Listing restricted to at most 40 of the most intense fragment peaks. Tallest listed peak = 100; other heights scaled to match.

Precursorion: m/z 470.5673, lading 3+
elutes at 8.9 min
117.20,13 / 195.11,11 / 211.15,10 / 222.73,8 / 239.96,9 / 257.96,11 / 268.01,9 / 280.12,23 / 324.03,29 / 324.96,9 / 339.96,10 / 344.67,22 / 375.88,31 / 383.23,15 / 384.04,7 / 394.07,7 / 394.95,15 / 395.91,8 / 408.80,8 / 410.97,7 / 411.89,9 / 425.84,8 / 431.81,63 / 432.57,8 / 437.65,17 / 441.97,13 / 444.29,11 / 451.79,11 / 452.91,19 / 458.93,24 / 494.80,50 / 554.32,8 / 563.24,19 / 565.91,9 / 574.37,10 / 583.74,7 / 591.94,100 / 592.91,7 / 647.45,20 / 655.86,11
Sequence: VQGHGAGDEDRLR - 0.99
Mods: none
Error: -0.5 ppm
Bonds covered: 5 of 12
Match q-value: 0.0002
Protein: 3-methyl-2-oxobutanoate hydroxymethyltransferase (panB, A9W3L5)
Organism: Methylorubrum extorquens
Measured neutral mass: 1408.680 Da
Peak assignments: {"y11^2+": 591.94, "y9^2+": 494.80, "y10^3+": 375.88, "y10^2+": 563.24, "y3": 444.29, "y12^2+": 655.86, "b2-NH3": 211.15, "y3^2+": 222.73}

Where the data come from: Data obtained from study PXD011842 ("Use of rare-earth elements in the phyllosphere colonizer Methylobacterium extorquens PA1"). The sample analysed here came from Methylorubrum extorquens PA1. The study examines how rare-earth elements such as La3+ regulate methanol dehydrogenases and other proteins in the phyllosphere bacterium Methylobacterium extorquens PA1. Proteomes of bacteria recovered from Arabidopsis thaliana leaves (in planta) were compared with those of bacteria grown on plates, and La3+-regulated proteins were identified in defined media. Experimental condition: strain: PA1; material: bacterial cells. Enzyme used for proteolysis: trypsin. Fragmentation was carried out by HCD, with Orbitrap Fusion as the instrument. Low-resolution MS/MS; allow 0.5 m/z on fragment masses.